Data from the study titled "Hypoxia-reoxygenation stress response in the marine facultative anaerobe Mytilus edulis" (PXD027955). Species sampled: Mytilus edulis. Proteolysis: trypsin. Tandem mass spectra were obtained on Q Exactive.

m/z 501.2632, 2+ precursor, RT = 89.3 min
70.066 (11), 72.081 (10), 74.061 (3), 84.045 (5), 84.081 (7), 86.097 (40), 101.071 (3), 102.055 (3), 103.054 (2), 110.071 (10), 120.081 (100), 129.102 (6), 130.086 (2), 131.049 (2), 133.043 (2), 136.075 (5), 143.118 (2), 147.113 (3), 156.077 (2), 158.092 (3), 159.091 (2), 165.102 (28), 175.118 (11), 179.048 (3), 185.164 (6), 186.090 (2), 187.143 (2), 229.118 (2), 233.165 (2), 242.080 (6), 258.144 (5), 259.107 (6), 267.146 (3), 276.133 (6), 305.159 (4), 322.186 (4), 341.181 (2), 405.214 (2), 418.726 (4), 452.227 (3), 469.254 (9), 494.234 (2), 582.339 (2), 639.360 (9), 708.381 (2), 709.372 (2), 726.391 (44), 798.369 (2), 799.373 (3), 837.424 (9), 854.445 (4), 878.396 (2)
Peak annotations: 175.118 is y1 +R, 322.186 is y2 +F, 469.254 is y3 +F, 582.339 is y4 +L, 639.360 is y5 +G, 726.391 is y6 +S, 854.445 is y7 +Q, 276.133 is b2 +FQ, 158.092 is y1-NH3, 305.159 is y2-NH3, 452.227 is y3-NH3, 708.381 is y6-H2O, 709.372 is y6-NH3, 837.424 is y7-NH3, 418.726 is y7-H2O++, 259.107 is b2-NH3, 258.144 is internal-SGL, 405.214 is internal-SGLF, 84.045 is immonium Q-NH3, 86.097 is immonium L/I, 101.071 is immonium Q, 120.081 is immonium F
Interpretation: FQSGLFFR
Confidence in the match: 99%
Close rivals: n/a
Modifications: none
Chemical formula: C49H68N12O11
Calculated monoisotopic mass: 1000.5131 Da
Mass error: -1.2 ppm
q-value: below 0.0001
Source protein: Uncharacterized protein (MEDL_13705, A0A8S3QQS4)
Residues: 419-426
Organism: Mytilus edulis
Observed mass: 1000.512 Da
Order taken from the database: none